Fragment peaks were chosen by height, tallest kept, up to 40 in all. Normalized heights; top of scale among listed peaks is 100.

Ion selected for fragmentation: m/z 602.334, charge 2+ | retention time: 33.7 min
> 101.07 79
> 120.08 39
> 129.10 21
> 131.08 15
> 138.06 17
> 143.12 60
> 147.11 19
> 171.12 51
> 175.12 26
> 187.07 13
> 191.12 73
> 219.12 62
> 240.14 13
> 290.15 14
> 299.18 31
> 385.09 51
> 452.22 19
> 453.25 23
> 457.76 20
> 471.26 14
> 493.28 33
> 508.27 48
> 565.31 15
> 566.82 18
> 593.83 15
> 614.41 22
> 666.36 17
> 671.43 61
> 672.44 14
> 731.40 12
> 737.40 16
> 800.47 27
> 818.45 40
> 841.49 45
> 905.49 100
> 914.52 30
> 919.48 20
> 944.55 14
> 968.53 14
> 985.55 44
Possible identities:
  AVQPAATLAM[Oxidation]SK (confidence 99%)
Modifications: oxidation on M10 | Share of listed intensity explained: 45% | Cleavages seen: 8 of 11 | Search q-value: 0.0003 | Observed mass: 1202.653 Da | Residues whose order the peaks leave open: P4-A5, A9-S11
Assignments: 905.49 = y9; 101.07 = imm. Q; 143.12 = a2; 171.12 = b2; 508.27 = y10-18^2+; 841.49 = y9-64; 299.18 = b3; 453.25 = y9^2+; 129.10 = y1-18; 147.11 = y1; 452.22 = y4; 566.82 = y11^2+; 666.36 = y6; 737.40 = y7; 565.31 = y5; 240.14 = int PAA

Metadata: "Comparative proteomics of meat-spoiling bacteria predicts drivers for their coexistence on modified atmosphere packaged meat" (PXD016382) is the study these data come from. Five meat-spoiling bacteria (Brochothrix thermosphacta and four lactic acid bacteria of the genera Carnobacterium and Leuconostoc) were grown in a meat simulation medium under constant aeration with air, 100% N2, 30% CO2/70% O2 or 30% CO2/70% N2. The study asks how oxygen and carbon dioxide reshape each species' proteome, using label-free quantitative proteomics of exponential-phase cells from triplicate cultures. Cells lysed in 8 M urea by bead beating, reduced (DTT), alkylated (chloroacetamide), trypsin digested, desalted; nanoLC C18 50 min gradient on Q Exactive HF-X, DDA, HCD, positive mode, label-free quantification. Sample details: material: bacterial cells; medium: meat simulation medium; time: exponential growth phase. Peptides were generated by digestion with trypsin. Mass spectrometer: Q Exactive HF-X. Fragmentation method: HCD.